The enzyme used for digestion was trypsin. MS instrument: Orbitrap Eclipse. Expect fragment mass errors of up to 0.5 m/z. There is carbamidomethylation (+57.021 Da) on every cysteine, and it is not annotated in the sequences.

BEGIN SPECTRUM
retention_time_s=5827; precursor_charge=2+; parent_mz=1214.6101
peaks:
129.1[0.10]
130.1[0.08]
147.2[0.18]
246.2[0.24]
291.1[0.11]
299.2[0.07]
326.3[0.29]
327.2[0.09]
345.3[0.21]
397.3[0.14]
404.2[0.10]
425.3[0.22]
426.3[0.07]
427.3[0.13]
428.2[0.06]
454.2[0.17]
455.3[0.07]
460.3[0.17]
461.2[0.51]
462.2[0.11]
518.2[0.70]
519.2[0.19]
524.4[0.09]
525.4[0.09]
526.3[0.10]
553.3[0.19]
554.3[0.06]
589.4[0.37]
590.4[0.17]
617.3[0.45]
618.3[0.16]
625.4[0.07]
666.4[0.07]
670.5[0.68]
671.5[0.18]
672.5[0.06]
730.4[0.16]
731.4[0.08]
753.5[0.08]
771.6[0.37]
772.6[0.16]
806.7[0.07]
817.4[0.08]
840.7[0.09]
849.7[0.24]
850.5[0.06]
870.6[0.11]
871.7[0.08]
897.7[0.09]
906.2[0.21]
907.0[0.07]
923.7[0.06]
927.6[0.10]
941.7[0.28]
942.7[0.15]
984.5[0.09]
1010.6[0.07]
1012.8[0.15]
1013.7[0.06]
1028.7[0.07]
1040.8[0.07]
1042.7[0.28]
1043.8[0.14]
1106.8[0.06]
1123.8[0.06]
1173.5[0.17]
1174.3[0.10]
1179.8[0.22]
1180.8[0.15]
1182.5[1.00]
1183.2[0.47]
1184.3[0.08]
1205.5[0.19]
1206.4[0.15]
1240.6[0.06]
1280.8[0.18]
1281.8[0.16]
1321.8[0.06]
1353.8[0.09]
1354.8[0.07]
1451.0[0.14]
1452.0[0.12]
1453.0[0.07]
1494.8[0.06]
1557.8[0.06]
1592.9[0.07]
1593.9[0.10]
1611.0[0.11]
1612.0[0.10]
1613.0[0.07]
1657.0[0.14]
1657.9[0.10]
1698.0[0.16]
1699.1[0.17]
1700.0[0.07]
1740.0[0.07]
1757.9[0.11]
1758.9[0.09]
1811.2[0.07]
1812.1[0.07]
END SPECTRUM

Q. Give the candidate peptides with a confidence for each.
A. CMLGGVLSCGLTHTAVTPLDVVK
Conf.: 0.90

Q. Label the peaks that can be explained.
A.
* 147.2 = y_1 +K
* 246.2 = y_2 +V
* 345.3 = y_3 +V
* 460.3 = y_4 +D
* 670.5 = y_6 +PL
* 771.6 = y_7 +T
* 870.6 = y_8 +V
* 941.7 = y_9 +A
* 1042.7 = y_10 +T
* 1179.8 = y_11 +H
* 1280.8 = y_12 +T
* 1451.0 = y_14 +GL
* 1611.0 = y_15 +C
* 1698.0 = y_16 +S
* 849.7 = y_16^2
* 1811.2 = y_17 +L
* 906.2 = y_17^2
* 1012.8 = y_20^2 +GGV
* 462.2 = b_4
* 519.2 = b_5 +G
* 731.4 = b_7 +VL
* 129.1 = y_1-18
* 753.5 = y_7-18
* 923.7 = y_9-18
* 1592.9 = y_15-18
* 1593.9 = y_15-17
* 840.7 = y_16-18^2
* 671.5 = y_6 M+1
* 772.6 = y_7 M+1
* 942.7 = y_9 M+1
* 1043.8 = y_10 M+1
* 1180.8 = y_11 M+1
* 1281.8 = y_12 M+1
* 1452.0 = y_14 M+1
* 1612.0 = y_15 M+1
* 1699.1 = y_16 M+1
* 1812.1 = y_17 M+1